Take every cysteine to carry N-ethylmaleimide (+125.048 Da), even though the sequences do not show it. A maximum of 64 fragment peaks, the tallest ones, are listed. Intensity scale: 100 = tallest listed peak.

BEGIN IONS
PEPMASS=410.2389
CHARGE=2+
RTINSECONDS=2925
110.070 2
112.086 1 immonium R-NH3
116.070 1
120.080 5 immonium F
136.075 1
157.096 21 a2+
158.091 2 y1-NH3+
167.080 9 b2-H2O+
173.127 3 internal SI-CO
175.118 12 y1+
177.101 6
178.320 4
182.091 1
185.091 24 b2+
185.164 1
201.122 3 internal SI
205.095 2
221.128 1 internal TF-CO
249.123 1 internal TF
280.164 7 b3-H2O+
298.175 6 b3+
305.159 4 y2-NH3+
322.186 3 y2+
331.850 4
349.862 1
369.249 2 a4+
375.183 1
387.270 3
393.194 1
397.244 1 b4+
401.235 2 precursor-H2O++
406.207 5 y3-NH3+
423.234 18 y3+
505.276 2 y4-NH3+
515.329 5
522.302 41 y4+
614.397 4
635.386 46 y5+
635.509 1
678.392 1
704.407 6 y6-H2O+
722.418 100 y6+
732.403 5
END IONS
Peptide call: PSIVTFR
How sure: 0.99
Alternative assignments: nothing close
Formula: C38H62N10O10
Intensity explained: 88%
Bond coverage: 6 of 6
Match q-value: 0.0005
Precursor neutral mass: 818.463 Da
Residues whose order the peaks leave open: none

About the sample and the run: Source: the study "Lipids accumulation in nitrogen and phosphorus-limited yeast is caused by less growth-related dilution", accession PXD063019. The study covers Yarrowia lipolytica and Rhodotorula toruloides. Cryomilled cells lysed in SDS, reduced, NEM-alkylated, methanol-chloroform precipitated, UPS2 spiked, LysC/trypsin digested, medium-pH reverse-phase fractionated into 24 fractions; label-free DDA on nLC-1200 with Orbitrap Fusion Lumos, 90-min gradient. The sample: strain: IFO0880; material: cells; method: label-free data-dependent acquisition, Orbitrap Fusion Lumos. The protein sample was treated with trypsin for digestion. Fragmented by HCD.